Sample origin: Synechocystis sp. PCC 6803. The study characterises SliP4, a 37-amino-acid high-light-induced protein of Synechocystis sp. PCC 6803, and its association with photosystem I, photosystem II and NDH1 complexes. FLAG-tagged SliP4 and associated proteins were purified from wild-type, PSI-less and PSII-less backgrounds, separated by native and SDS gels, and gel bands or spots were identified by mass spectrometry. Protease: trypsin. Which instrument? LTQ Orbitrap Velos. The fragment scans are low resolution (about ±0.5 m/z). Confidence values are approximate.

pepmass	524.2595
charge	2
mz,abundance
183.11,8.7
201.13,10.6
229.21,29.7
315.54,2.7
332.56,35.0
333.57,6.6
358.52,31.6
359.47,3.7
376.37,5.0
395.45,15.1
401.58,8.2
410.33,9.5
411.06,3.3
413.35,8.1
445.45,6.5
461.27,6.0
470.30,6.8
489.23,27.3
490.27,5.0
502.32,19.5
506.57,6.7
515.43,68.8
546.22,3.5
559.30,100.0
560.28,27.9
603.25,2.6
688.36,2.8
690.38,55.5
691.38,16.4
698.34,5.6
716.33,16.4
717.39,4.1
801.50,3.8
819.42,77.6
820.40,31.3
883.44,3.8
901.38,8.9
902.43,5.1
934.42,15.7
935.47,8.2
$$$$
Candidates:
  LDEMGGIGQK	almost certain, 99%
Modifications: none
Error: -2.1 ppm
Cleavages seen: 8 of 9
Protein's organism: Synechocystis sp.
Neutral mass: 1046.504 Da
Termini: one end was not made by the enzyme
Order taken from the database: G8-Q9
Assigned peaks: y4 = 445.45; y5 = 502.32; y6 = 559.30; y7 = 690.38; y8 = 819.42; y8++ = 410.33; y9 = 934.42; b2 = 229.21; b4 = 489.23; b5 = 546.22; b6 = 603.25; b7 = 716.33; b9 = 901.38; y8-H2O = 801.50; b7-H2O = 698.34; b9-H2O = 883.44; a2 = 201.13; a4 = 461.27; a7 = 688.36; parent-H2O++ = 515.43; b4 iso1 = 490.27; y6 iso1 = 560.28; y7 iso1 = 691.38; b7 iso1 = 717.39; y8 iso1 = 820.40; b9 iso1 = 902.43; y9 iso1 = 935.47